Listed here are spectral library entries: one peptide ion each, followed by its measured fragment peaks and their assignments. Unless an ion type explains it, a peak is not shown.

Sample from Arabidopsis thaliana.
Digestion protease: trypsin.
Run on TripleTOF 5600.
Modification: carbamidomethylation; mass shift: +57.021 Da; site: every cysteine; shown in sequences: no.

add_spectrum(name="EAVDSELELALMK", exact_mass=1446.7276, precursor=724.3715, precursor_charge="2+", MZ=np.array([1247.674,1170.582,1152.569,1148.581,1130.596,1057.492,1033.561,968.450,946.515,928.510,817.495,744.340,704.390,631.248,613.248,575.361,502.217,484.200,462.275,427.252,397.167,391.237,332.105,282.140,278.152,243.132,201.084,183.077,173.091]), i=np.array([27,9,7,100,9,12,53,4,21,6,56,6,35,15,26,28,10,12,31,9,13,19,11,8,23,13,24,15,13]), label=["y11","b11","b11-18","y10","y10-18","b10","y9","b9-18","y8","y8-18","y7","b7","y6","b6","b6-18","y5","b5","b5-18","y4","internal LELA","b4-18","y3","internal DSE","b3-18","y2","internal EL","b2","b2-18","a2"])
Certainty: 0.99

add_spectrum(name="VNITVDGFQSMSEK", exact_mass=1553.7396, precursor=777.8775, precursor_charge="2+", MZ=np.array([1408.625,1341.641,1323.620,1261.571,1228.555,1210.533,1192.549,1174.555,1127.507,1109.494,1028.436,1010.435,974.490,913.417,896.380,895.407,856.385,709.321,692.290,691.322,671.328,642.342,581.259,563.246,527.321,509.307,494.229,428.249,411.228,410.241,363.186,327.204,299.208,214.118,197.092]), i=np.array([3,33,3,2,96,6,7,4,67,6,100,8,4,44,2,3,10,16,7,4,8,8,21,7,14,13,8,13,7,14,15,16,3,36,5]), label=["b13","y12","y12-18","b12-18","y11","y11-18","b11","b11-18","y10","y10-18","y9","y9-18","b9","y8","y8-17","y8-18","y7","y6","y6-17","y6-18","y12^2","b6","y5","y5-18","b5","b5-18","y4","b4","b4-17","b4-18","y3","b3","a3","b2","b2-17"])
Certainty: 0.99